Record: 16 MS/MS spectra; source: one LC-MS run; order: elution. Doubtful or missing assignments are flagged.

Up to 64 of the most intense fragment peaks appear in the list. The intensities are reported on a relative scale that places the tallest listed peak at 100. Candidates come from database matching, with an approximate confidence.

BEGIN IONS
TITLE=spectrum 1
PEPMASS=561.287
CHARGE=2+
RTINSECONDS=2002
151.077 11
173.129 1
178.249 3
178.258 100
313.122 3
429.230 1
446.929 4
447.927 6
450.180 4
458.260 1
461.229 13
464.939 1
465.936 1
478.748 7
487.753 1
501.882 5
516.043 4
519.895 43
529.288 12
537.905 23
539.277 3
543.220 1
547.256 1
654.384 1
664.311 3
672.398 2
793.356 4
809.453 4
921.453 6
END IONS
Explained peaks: {"y2 +M(ox)F": 313.12, "y3 +H": 450.18, "y5 +TI": 664.31, "y6 +E": 793.36, "y7 +K": 921.45, "y7²⁺": 461.23, "b4": 458.26, "b6 +TI": 672.40, "b7 +H": 809.45, "b8²⁺ +M(ox)": 478.75, "y7-CH4SO²⁺": 429.23, "b6-H2O": 654.38, "a2": 173.13, "parent-CH4SO²⁺": 529.29}
Leading candidate: TVKETIHM(ox)F
Match probability: 99%
Mods: oxidation on M8

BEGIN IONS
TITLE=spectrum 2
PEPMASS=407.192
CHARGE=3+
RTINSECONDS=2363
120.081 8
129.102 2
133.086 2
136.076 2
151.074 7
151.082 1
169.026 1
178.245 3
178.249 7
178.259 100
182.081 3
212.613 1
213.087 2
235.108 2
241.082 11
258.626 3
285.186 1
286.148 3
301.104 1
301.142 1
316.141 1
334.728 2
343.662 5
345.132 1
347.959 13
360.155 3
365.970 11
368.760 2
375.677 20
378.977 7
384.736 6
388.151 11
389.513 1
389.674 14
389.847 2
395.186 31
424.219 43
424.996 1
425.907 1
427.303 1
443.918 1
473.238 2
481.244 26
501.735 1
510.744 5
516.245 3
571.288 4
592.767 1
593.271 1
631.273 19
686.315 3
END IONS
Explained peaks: {"y1 +Y": 182.08, "y3 +NK": 424.22, "y3²⁺": 212.61, "y4 +F": 571.29, "y4²⁺": 286.15, "y5 +D": 686.32, "y5²⁺": 343.66, "y7²⁺ +FK": 481.24, "b2-H2O": 241.08, "b3-H2O": 388.15, "b4-H2O": 516.25, "b4-H2O²⁺": 258.63, "b5-H2O": 631.27, "b5-H2O²⁺": 316.14, "b6-H2O²⁺": 389.67, "b8-H2O²⁺": 510.74, "imm. F": 120.08, "imm. Y": 136.08}
Leading candidate: EEFKDFNKY
Match probability: 99%
Mods: none

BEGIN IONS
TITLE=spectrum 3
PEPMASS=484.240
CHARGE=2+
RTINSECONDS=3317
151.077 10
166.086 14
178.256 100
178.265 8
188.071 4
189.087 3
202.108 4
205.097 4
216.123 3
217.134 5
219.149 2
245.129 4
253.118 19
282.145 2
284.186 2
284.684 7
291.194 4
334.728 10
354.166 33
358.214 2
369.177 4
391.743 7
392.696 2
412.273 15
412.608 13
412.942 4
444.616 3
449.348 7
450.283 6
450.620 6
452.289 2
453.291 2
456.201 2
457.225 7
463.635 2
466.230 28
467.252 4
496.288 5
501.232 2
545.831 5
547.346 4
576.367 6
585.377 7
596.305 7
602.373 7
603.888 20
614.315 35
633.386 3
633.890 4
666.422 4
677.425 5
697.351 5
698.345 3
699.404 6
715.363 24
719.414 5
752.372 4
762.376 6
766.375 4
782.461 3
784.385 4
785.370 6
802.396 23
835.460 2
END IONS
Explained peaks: {"y1 +F": 166.09, "y2 +S": 253.12, "y3 +T": 354.17, "y4 +I": 467.25, "b5": 501.23, "b6 +I": 614.32, "b7 +T": 715.36, "b8 +S": 802.40, "b3-H2O": 282.15, "b4-H2O": 369.18, "b6-H2O": 596.31, "b7-H2O": 697.35, "b8-H2O": 784.39, "b8-NH3": 785.37}
Leading candidate: EVASNITSF
Match probability: 99%
Mods: none

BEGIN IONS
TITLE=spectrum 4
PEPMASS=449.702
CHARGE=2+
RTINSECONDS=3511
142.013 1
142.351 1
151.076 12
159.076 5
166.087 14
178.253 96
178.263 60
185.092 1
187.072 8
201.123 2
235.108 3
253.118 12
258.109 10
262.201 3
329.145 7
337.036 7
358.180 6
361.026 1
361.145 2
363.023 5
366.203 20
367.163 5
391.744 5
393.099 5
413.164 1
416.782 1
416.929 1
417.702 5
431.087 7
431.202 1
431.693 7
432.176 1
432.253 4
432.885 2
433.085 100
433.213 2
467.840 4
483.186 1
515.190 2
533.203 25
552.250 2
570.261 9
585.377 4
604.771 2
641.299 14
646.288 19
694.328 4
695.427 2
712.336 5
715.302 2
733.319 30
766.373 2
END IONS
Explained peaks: {"y1 +F": 166.09, "y2 +S": 253.12, "y3 +L": 366.20, "y5 +GM(ox)": 570.26, "y6 +A": 641.30, "y7 +A": 712.34, "b2 +DA": 187.07, "b3 +A": 258.11, "b4 +A": 329.15, "b6 +GM(ox)": 533.20, "b7 +L": 646.29, "b8 +S": 733.32, "y2-H2O": 235.11, "y5-H2O": 552.25, "y7-H2O": 694.33, "b6-H2O": 515.19, "b8-H2O": 715.30, "a2": 159.08, "parent-CH4SO²⁺": 417.70}
Leading candidate: DAAAGM(ox)LSF
Match probability: 99%
Mods: oxidation on M6

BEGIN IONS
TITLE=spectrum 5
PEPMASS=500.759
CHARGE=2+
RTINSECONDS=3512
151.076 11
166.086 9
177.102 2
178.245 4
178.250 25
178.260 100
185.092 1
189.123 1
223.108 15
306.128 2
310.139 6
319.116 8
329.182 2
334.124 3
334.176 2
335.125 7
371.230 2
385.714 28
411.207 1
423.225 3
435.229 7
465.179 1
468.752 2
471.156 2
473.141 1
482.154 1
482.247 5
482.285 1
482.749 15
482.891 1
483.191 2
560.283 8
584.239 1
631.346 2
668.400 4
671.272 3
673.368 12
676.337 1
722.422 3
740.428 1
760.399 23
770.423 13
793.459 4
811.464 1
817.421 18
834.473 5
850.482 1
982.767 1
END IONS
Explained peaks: {"y1 +F": 166.09, "y2 +G": 223.11, "y3 +S": 310.14, "y4 +I": 423.23, "y5 +H": 560.28, "y6 +L": 673.37, "y7 +P": 770.42, "y7²⁺": 385.71, "b7-H2O": 760.40, "b8-H2O": 817.42}
Leading candidate: ETPLHISGF
Match probability: 99%
Mods: none

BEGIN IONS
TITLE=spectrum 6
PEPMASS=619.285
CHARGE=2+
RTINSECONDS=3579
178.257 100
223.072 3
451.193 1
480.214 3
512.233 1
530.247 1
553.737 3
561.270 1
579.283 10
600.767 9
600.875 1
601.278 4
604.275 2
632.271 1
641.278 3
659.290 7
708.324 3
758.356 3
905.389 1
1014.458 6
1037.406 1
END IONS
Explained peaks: {"y4": 480.21, "y5 +V": 579.28, "y6 +E": 708.32, "b5": 530.25, "b6 +E": 659.29, "b7 +V": 758.36, "b8 +M(ox)": 905.39, "y5-H2O": 561.27, "b5-H2O": 512.23, "b6-H2O": 641.28}
Leading candidate: ETIDAEVM(ox)NSL
Match probability: 90%
Mods: oxidation on M8

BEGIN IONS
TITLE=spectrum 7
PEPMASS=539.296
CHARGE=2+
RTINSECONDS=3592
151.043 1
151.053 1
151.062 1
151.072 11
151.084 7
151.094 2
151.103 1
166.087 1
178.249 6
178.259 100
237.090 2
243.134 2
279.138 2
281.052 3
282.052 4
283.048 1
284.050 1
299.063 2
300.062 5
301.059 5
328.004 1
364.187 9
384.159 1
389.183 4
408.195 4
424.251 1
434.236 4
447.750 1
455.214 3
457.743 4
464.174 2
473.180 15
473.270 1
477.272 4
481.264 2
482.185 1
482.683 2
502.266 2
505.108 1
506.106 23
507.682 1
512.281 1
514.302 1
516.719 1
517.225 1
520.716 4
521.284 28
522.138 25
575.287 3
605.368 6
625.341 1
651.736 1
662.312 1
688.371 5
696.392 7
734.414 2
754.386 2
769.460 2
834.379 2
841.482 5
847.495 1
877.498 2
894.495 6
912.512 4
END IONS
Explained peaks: {"y1 +F": 166.09, "y3 +PT": 364.19, "y4 +L": 477.27, "y5 +K": 605.37, "y6 +E": 734.41, "y7 +L": 847.50, "y7²⁺": 424.25, "b8": 912.51, "b4-H2O": 455.21, "b6-H2O": 696.39, "b8-H2O": 894.50, "b8-H2O²⁺": 447.75}
Leading candidate: ETLEKLPTF
Match probability: 90%
Mods: none

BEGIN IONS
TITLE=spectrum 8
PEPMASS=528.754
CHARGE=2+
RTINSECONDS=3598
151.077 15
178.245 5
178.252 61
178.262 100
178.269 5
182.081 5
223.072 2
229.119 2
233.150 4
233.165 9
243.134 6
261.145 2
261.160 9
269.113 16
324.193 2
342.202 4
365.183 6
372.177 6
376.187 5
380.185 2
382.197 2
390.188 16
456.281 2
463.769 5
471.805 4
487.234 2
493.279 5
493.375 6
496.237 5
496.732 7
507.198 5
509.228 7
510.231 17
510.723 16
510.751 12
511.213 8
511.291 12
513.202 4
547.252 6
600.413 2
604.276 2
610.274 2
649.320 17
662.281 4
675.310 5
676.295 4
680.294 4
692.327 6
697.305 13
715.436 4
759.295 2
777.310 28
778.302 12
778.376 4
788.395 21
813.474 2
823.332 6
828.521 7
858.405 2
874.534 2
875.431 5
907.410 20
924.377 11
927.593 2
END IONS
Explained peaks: {"y1 +Y": 182.08, "y2 +S": 269.11, "y3 +I": 382.20, "b2 +VE": 229.12, "b3 +F": 376.19, "b5 +NN": 604.28, "b6 +A": 675.31, "b7 +I": 788.40, "b8 +S": 875.43, "b8-NH3": 858.41}
Leading candidate: VEFNNAISY
Match probability: 90%
Mods: none

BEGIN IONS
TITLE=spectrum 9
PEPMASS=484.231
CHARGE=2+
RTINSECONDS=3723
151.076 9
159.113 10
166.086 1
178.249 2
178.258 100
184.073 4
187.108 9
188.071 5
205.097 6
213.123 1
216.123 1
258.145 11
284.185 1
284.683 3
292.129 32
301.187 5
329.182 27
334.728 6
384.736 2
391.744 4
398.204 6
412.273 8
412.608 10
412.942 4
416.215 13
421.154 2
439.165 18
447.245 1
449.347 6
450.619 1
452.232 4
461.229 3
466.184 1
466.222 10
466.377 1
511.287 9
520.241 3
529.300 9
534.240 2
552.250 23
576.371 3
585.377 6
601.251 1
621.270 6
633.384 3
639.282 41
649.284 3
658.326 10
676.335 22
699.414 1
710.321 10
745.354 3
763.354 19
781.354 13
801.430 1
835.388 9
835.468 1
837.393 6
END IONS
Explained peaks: {"y1 +W": 205.10, "y2 +S": 292.13, "y3 +M(ox)": 439.17, "y4 +L": 552.25, "y5 +S": 639.28, "y6 +A": 710.32, "y7 +A": 781.35, "b2 +SV": 187.11, "b3 +A": 258.15, "b4 +A": 329.18, "b5 +S": 416.22, "b6 +L": 529.30, "b7 +M(ox)": 676.34, "y3-H2O": 421.15, "y4-H2O": 534.24, "y5-H2O": 621.27, "b5-H2O": 398.20, "b6-H2O": 511.29, "b7-H2O": 658.33, "b8-H2O": 745.35, "a2": 159.11, "a4": 301.19, "parent-CH4SO²⁺": 452.23}
Leading candidate: SVAASLM(ox)SW
Match probability: 99%
Mods: oxidation on M7

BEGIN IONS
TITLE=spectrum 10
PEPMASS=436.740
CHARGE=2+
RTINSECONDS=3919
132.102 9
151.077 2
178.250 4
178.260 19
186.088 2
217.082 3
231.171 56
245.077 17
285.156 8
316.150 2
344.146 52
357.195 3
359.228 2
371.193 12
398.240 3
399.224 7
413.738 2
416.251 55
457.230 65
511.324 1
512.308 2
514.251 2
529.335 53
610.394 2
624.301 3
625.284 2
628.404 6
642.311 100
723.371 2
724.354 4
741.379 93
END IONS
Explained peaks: {"y1 +L": 132.10, "y2 +V": 231.17, "y3 +Q": 359.23, "y4 +G": 416.25, "y5 +I": 529.34, "y6 +V": 628.40, "b2 +DE": 245.08, "b3 +V": 344.15, "b4 +I": 457.23, "b5 +G": 514.25, "b6 +Q": 642.31, "b7 +V": 741.38, "y4-H2O": 398.24, "y4-NH3": 399.22, "y5-NH3": 512.31, "b6-H2O": 624.30, "b6-NH3": 625.28, "b7-H2O": 723.37, "b7-NH3": 724.35, "a2": 217.08, "a3": 316.15, "internal GQ": 186.09, "internal GQV": 285.16}
Leading candidate: DEVIGQVL
Match probability: 99%
Mods: none

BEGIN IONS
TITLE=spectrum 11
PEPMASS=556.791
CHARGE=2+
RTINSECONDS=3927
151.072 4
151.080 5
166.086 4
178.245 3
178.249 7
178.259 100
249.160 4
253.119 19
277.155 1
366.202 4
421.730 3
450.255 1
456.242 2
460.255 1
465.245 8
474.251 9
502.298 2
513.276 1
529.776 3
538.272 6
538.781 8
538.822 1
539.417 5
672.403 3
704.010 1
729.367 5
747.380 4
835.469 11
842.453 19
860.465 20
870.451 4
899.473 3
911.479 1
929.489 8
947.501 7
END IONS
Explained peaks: {"y1 +F": 166.09, "y2 +S": 253.12, "y3 +L": 366.20, "y7": 870.45, "b4": 513.28, "b6 +SF": 747.38, "b7 +L": 860.47, "b8 +S": 947.50, "b8²⁺": 474.25, "b6-H2O": 729.37, "b7-H2O": 842.45, "b7-H2O²⁺": 421.73, "b8-H2O": 929.49, "b8-H2O²⁺": 465.25}
Leading candidate: EINRSFLSF
Match probability: 99%
Mods: none

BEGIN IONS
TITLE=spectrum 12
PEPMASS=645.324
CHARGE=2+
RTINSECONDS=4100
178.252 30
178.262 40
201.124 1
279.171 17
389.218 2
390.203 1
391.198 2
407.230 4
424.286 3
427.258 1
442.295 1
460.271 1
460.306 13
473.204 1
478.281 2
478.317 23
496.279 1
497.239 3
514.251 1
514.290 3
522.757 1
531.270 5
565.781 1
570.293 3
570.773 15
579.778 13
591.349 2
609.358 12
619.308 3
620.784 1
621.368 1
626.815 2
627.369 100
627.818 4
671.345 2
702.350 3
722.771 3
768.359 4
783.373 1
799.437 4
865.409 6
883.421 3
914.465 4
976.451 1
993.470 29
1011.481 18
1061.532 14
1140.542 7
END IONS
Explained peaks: {"y2 +FL": 279.17, "y3 +Q": 407.23, "y4 +Y": 570.29, "y5 +T": 671.35, "y6 +K": 799.44, "y7 +D": 914.47, "y8 +F": 1061.53, "y8²⁺": 531.27, "b5": 619.31, "b7 +TY": 883.42, "b8 +Q": 1011.48, "b9²⁺ +F": 579.78, "y3-H2O": 389.22, "y3-NH3": 390.20, "y8-NH3²⁺": 522.76, "b4-H2O": 473.20, "b6-H2O": 702.35, "b7-H2O": 865.41, "b8-H2O": 993.47, "b8-H2O²⁺": 497.24, "b9-H2O": 1140.54, "b9-H2O²⁺": 570.77, "a2": 201.12, "internal FDK": 391.20}
Leading candidate: EVFDKTYQFL
Match probability: 99%
Mods: none

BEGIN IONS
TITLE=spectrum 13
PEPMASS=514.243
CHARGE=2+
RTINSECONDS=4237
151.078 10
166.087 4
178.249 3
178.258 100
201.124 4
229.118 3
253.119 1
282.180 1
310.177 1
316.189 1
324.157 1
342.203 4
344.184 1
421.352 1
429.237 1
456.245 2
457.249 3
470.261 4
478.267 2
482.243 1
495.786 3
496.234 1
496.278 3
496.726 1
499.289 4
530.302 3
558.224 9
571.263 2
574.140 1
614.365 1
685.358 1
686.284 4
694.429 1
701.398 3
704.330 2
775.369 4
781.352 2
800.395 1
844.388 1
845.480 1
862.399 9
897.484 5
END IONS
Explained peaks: {"y1 +F": 166.09, "y2 +S": 253.12, "y3 +A": 324.16, "y5 +SM(ox)": 558.22, "y6 +Q": 686.28, "b2 +DI": 229.12, "b3 +I": 342.20, "b4 +Q": 470.26, "b6 +SM(ox)": 704.33, "b7 +A": 775.37, "b8 +S": 862.40, "y7-H2O": 781.35, "b8-H2O": 844.39, "a2": 201.12, "parent-CH4SO²⁺": 482.24}
Leading candidate: DIIQSM(ox)ASF
Match probability: 99%
Mods: oxidation on M6

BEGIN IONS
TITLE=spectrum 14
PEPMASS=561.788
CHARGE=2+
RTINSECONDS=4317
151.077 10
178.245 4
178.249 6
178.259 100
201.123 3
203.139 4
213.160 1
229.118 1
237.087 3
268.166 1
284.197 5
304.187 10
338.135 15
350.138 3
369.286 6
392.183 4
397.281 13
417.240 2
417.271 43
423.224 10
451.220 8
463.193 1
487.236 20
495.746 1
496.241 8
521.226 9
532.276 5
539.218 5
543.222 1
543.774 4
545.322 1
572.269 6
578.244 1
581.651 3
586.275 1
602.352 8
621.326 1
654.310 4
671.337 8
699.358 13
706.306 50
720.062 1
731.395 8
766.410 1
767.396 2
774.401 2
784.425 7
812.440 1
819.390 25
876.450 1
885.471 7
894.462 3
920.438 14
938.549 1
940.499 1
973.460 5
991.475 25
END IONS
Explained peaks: {"y2 +AL": 203.14, "y3 +T": 304.19, "y4 +I": 417.27, "y6 +GQ": 602.35, "y7 +E": 731.40, "y8 +Y": 894.46, "b2 +DI": 229.12, "b3 +Y": 392.18, "b4 +E": 521.23, "b5 +G": 578.24, "b6 +Q": 706.31, "b7 +I": 819.39, "b8 +T": 920.44, "b9 +A": 991.48, "y8-H2O": 876.45, "b9-H2O": 973.46, "a2": 201.12, "internal YEG": 350.14}
Leading candidate: DIYEGQITAL
Match probability: 50%
Alternatives: DIYEGQITAI (50%)
The sequence fits with Ile and with Leu.

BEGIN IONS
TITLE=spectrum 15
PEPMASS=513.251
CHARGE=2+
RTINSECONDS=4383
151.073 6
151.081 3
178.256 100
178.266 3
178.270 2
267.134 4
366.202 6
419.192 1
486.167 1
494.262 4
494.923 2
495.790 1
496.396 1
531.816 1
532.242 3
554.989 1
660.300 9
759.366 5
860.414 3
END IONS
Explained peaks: {"y2 +TF": 267.13, "y3 +V": 366.20, "y5 +GA": 494.26, "b5": 532.24, "b7 +GA": 660.30, "b8 +V": 759.37, "b9 +T": 860.41}
Leading candidate: ETPGFGAVTF
Match probability: 90%
Mods: none

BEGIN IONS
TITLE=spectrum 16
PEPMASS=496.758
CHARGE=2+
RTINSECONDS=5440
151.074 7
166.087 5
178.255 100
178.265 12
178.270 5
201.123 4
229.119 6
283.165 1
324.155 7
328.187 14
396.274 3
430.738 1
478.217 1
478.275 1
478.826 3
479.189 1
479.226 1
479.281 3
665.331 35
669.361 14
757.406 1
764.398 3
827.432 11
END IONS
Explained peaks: {"y1 +F": 166.09, "y3 +SA": 324.16, "y6 +PPF": 665.33, "y7 +V": 764.40, "b2 +DI": 229.12, "b3 +V": 328.19, "b6 +PPF": 669.36, "b8 +SA": 827.43, "a2": 201.12}
Leading candidate: DIVPPFSAF
Match probability: 99%
Mods: none

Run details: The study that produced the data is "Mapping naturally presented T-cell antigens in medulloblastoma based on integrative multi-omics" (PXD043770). Sample origin: Homo sapiens. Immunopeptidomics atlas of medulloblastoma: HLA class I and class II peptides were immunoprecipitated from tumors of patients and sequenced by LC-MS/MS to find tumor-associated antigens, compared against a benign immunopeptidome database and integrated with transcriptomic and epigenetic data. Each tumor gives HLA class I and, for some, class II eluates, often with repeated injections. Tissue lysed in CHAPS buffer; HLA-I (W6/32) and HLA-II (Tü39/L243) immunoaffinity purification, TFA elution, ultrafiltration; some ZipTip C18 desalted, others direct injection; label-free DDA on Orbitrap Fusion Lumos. Sample details: material: brain tumor tissue; clinical group: medulloblastoma; extract: HLA class I immunoprecipitation (W6/32). Enzyme field: none; sample not digested. Fragmentation was carried out by CID, with Orbitrap Fusion Lumos as the instrument.